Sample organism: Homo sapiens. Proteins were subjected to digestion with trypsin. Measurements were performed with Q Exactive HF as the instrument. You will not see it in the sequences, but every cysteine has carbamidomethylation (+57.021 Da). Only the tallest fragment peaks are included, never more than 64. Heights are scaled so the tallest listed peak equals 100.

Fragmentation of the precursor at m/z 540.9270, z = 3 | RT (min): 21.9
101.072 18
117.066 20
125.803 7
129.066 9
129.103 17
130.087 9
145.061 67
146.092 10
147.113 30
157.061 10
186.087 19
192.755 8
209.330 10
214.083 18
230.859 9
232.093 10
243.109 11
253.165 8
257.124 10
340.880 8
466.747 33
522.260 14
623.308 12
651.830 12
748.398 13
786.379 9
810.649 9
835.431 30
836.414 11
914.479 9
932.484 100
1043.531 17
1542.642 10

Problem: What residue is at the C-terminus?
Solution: K = lysine.

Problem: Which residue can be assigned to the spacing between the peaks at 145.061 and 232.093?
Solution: Peak-to-peak difference 87.032; matches serine (S), residue mass 87.032.

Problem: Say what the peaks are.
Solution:
932.484,y9
145.061,b2
466.747,y9^2+
147.113,y1
835.431,y8
117.066,a2
186.087,internal GQ
214.083,b3-18
101.072,imm(Q)
129.103,y1-18
1043.531,y10-17
522.260,y10-17^2+
748.398,y7
623.308,y12^2+
651.830,y13^2+
243.109,internal GGQ
257.124,internal QQ
232.093,b3
914.479,y9-18
130.087,y1-17

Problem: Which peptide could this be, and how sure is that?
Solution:
1. SGSSGGQQPSGMKEGVK	firm, 99%

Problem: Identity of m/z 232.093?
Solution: The peak at m/z 232.093 is b3: the first 3 residues (SGS), charge 1+.